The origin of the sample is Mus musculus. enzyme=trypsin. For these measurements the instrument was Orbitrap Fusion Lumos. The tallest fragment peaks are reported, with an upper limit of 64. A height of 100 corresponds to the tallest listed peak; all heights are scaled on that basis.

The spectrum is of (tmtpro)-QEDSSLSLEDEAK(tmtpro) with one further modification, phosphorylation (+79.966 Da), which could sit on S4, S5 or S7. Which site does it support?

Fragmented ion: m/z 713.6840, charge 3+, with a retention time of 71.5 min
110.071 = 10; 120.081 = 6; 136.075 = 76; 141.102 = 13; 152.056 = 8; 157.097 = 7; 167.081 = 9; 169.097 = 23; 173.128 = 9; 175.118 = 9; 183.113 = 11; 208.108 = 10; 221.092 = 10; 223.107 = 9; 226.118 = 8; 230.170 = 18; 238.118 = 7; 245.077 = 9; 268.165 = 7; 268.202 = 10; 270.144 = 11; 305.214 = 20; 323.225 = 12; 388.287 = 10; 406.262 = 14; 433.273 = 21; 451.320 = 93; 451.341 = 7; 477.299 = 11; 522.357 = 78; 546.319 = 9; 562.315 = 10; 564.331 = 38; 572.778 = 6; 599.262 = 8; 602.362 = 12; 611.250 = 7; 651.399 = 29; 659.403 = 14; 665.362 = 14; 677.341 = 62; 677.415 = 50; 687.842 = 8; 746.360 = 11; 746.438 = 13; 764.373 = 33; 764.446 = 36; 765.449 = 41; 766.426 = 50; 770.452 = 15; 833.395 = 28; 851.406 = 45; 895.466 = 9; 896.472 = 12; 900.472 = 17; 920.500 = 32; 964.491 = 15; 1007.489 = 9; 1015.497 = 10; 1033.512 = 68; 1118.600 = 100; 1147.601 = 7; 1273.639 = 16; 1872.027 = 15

Site: S7. Peptide: (tmtpro)-QEDSSLS(ph)LEDEAK(tmtpro). Ion evidence (b5 at 851.406 and b6 at 964.491) fits S7, not S5. The signal assigned to b4 at 764.373, b5 at 851.406 and b6 at 964.491 is compatible with S7 and not with S4.

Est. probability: 99%
Fragment annotation:
y1: 451.320
y2: 522.357
b7-H3PO4: 1033.512
b3: 677.341
y4: 766.426
b5: 851.406
b4: 764.373
y3: 651.399
b5-H2O: 833.395
b1: 433.273
intact tag: 305.214
b6: 964.491
b4-H2O: 746.360
b2: 562.315
y5: 895.466